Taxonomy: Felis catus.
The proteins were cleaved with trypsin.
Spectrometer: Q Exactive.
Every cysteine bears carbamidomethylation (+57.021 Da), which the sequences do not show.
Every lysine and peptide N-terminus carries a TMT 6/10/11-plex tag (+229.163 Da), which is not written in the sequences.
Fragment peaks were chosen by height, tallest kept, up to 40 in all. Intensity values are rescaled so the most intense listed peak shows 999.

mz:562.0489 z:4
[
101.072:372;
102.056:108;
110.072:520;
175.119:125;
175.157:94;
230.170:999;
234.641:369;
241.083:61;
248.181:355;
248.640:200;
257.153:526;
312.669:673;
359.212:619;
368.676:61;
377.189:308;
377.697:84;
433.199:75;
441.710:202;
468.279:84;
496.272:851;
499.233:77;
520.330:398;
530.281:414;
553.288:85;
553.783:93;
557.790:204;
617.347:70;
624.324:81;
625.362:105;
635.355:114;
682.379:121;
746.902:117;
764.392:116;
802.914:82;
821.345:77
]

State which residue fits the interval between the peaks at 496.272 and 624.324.
The spacing comes out at 128.052. That corresponds to glutamine (Q), residue mass 128.059.

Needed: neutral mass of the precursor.
2244.166 Da, from (m/z − 1.00728) × 4.

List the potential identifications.
EHQEENQKEN(+0.98)KGS 95%

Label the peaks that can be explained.
  230.17 cleaved tag
  496.27 b2
  312.67 b3^2+
  359.21 b1
  110.07 immonium H
  520.33 y3
  101.07 immonium Q
  377.19 b4^2+
  557.79 precursor-NH3^4+
  441.71 b5^2+
  248.64 b2^2+
  682.38 y8^2+
  746.90 y9^2+
  764.39 y5
  635.36 y4
  102.06 immonium E
  625.36 y7^2+
  468.28 a2
  802.91 y10-NH3^2+
  624.32 b3
  433.20 b5-NH3^2+
  617.35 y4-H2O
  368.68 b4-NH3^2+

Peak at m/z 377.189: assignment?
You are looking at b4^2+ at m/z 377.189, which corresponds to the first 4 residues (EHQE), charge 2+.

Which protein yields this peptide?
Alpha-1-acid glycoprotein (ORM1, A0ABI7WZE4), residues 189 to 201; the same sequence is also encoded elsewhere (other genes: 1).